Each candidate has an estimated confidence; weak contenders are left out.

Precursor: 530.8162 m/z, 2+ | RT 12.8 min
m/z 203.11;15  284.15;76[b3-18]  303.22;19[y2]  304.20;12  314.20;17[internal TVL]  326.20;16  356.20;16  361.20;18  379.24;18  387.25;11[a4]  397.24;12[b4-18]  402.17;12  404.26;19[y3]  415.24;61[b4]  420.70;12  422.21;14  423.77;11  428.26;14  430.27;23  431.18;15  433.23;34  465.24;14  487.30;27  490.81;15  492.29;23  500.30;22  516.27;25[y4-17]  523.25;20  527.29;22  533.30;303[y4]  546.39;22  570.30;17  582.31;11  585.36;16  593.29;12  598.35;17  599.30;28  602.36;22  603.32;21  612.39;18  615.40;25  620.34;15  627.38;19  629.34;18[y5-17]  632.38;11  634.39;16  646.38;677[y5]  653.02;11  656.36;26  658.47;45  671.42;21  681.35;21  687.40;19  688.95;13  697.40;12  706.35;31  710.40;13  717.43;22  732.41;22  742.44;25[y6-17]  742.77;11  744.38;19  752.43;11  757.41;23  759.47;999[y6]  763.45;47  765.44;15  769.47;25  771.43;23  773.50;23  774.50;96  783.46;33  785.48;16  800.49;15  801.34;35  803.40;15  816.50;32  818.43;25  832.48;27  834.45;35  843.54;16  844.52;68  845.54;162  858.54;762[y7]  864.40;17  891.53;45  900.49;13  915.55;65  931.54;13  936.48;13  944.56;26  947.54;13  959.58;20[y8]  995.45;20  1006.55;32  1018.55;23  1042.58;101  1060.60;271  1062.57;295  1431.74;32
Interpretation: TTVLIETKR, probability 0.99
PTMs: none
Formula: C46H85N13O15
Calculated monoisotopic mass: 1059.6288 Da
Bond coverage: 7 of 8
Precursor neutral mass: 1059.618 Da
Residues whose order the peaks leave open: K8-R9

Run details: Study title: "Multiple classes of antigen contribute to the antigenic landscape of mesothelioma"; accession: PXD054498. The material is from Homo sapiens. Sample details: material: pleural effusion cells; clinical group: epithelioid malignant pleural mesothelioma; extract: HLA class I peptides (W6/32 immunoprecipitation). Keep in mind that nobody digested this sample with a protease before measuring it. The mass spectrometer was Bruker Daltonics timsTOF series.